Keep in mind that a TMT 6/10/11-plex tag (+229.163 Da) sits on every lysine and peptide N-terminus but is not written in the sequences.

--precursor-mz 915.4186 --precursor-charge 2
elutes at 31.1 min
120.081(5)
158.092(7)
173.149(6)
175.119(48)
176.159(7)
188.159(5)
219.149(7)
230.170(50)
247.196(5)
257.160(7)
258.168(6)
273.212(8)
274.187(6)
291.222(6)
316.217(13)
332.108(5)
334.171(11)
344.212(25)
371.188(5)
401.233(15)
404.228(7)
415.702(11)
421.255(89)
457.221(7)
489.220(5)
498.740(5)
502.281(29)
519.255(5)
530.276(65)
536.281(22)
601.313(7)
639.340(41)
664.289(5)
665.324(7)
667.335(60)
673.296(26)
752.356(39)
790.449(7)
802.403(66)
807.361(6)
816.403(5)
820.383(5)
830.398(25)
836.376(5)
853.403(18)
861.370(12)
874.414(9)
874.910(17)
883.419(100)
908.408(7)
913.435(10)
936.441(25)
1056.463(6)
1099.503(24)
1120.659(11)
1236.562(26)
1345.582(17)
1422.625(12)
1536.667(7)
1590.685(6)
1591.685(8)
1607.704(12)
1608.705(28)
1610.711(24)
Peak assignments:
ion	m/z
y1 +R	175.119
y2 +V	274.187
y3 +F	421.255
y4 +D	536.281
y5 +E	665.324
y6 +S	752.356
y7 +T	853.403
b1 +N	344.212
b2 +G	401.233
b3 +E	530.276
b4 +H	667.335
b5 +Y	830.398
b6²⁺ +M[Oxidation]	489.220
y1-NH3	158.092
y2-NH3	257.160
y3-NH3	404.228
y4-NH3	519.255
y7-NH3	836.376
y8-CH4SO	936.441
y9-CH4SO	1099.503
y10-CH4SO	1236.562
y12-CH4SO	1422.625
b6-CH4SO	913.435
b10-CH4SO	1345.582
a1	316.217
a3	502.281
a4	639.340
a5	802.403
prec-CH4SO²⁺	883.419
int(SED)	332.108
immonium F	120.081
whole tag	230.170
Possible peptides:
  NGEHYM[Oxidation]TSEDFVR: 0.99
Modifications: oxidation on M6; Precursor mass error: -1.5 ppm; Bond coverage: 12 of 12; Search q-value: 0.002; Stretches of unproven order: none

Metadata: Species sampled: Drosophila melanogaster. The sample: run type: fraction series; strain: w1118; material: thorax (skeletal muscle), male; mixed conditions: age 1 week and 8 weeks; fraction: 2. Peptides were produced with trypsin as the protease. The mass spectrometer used was Orbitrap Fusion, with HCD as the fragmentation method.